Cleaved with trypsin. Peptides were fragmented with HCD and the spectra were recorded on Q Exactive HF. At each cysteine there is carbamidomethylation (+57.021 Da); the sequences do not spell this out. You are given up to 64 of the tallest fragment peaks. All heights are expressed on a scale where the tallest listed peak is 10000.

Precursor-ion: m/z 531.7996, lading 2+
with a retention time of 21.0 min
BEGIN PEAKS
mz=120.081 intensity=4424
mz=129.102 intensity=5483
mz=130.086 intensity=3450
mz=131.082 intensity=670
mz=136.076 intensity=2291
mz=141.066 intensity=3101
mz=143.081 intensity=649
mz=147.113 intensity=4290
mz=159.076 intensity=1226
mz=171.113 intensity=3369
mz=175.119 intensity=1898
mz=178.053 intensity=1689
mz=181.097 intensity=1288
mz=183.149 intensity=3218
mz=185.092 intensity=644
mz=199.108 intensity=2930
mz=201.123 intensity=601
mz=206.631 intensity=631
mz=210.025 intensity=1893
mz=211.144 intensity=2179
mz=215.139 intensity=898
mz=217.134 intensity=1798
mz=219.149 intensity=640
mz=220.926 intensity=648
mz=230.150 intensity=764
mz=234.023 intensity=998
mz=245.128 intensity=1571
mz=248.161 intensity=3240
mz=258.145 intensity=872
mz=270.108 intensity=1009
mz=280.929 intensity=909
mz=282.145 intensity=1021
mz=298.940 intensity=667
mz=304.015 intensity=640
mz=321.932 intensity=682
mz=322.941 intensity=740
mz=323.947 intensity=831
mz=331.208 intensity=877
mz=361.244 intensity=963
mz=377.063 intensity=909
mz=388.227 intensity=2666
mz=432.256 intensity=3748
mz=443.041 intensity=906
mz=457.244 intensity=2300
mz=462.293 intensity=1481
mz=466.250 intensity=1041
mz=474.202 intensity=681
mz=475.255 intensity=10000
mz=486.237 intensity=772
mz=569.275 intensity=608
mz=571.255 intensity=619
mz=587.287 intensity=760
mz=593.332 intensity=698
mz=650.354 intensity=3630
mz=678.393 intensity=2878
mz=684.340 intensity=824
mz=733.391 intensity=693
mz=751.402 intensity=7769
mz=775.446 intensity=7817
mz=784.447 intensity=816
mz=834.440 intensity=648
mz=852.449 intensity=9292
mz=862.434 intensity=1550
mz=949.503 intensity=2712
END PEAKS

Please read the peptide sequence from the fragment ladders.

Precursor m/z = 531.7996, charge = 2+, neutral mass = 1061.585 Da.

y ladder, starting at 19.018 for water plus a proton, read from the C-terminus:
y1 147.113: +128.095 = K
y2 248.161: +101.048 = T
y3 361.244: +113.083 = L/I
y4 462.293: +101.049 = T
y5 593.332: +131.039 = M
y6 650.354: +57.022 = G
y7 751.402: +101.048 = T
y8 852.449: +101.047 = T
y9 949.503: +97.054 = P
Whole peptide (MH+) minus the last y ion: 113.09 = L/I

matched_peptide = LPTTGMTITK; calculated_mass = 1061.579 Da. Caveat: nothing in these steps tells L from I.

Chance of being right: 99%
Peak annotations:
- y1, 147.11
- y2, 248.16
- y3, 361.24
- y4, 462.29
- y5, 593.33
- y6, 650.35
- y7, 751.40
- y8, 852.45
- y9, 949.50
- y9²⁺, 475.26
- b2, 211.14
- y1-H2O, 129.10
- y1-NH3, 130.09
- y2-H2O, 230.15
- y7-H2O, 733.39
- y8-H2O, 834.44
- y9-H2O²⁺, 466.25
- b7-H2O, 684.34
- a2, 183.15
- internal TG-CO, 131.08
- internal TG-H2O, 141.07
- internal TG, 159.08
- internal PT-CO, 171.11
- internal PT-H2O, 181.10
- internal PT, 199.11
- internal TI, 215.14